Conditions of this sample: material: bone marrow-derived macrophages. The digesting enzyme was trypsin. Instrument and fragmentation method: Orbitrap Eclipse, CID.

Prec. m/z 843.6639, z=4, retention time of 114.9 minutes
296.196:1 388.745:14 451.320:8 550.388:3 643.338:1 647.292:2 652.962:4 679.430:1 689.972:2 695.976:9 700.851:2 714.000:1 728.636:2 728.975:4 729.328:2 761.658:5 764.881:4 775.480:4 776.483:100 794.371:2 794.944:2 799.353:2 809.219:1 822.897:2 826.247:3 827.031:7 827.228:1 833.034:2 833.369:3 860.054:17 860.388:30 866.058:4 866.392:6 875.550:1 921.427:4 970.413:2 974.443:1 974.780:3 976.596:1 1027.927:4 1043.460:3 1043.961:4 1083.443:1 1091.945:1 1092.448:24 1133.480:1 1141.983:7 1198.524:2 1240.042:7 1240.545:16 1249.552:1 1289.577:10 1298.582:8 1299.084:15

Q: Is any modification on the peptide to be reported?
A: Yes, a TMTpro tag on the N-terminus, phosphorylation on S14 and a TMTpro tag on K25.

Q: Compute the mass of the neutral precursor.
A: The m/z less the proton mass (1.00728), all multiplied by 4, is 3370.626 Da.

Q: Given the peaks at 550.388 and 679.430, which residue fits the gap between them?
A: The difference is 129.042, which corresponds to glutamate (E), residue mass 129.043.

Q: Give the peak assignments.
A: 451.320 is y1+ | 550.388 is y2+ | 679.430 is y3+ | 776.483 is y4+ | 388.745 is y4++ | 875.550 is y5+ | 976.596 is y6+ | 643.338 is b10++ | 700.851 is b11++ | 764.881 is b12++ | 970.413 is b15++ | 1027.927 is b16++ | 1092.448 is b17++ | 1141.983 is b18++ | 1198.524 is b19++ | 1298.582 is b21++ | 921.427 is b15-H3PO4++ | 1043.460 is b17-H3PO4++ | 1083.443 is b17-H2O++ | 1133.480 is b18-NH3++ | 1240.042 is b20-H2O++ | 1240.545 is b20-NH3++ | 1289.577 is b21-H2O++ | 1043.961 is b17-H3PO4++ isotope | 1299.084 is b21++ isotope

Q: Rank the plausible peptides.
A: (+304.21)-AEALSSLHGDDQDS(+79.97)EDEVLTVPEVK(+304.21)
How sure: 0.95

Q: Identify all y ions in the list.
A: y1, y2, y3, y4, y5 and y6.

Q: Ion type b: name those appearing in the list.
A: b10, b11, b12, b15, b16, b17, b18, b19 and b21.

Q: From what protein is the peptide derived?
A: Cation-independent mannose-6-phosphate receptor (Igf2r, Q07113), residues 2388 to 2412.